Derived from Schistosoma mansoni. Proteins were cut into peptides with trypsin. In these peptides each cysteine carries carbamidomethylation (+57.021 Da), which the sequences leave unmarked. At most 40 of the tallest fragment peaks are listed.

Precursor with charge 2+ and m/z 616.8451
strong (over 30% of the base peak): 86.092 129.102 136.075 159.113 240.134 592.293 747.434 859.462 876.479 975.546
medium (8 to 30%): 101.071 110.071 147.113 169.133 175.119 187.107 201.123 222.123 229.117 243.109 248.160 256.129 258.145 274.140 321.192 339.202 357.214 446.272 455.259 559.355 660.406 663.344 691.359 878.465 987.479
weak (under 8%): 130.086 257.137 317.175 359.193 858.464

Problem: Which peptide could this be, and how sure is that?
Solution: EKVESTISAIR 0.99

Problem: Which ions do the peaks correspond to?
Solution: 175.119 is y1; 201.123 is int IS; 229.117 is int VE; 240.134 is b2-H2O; 258.145 is b2; 339.202 is b3-H2O; 357.214 is b3; 446.272 is y4; 559.355 is y5; 660.406 is y6; 747.434 is y7; 858.464 is y8-H2O; 876.479 is y8; 975.546 is y9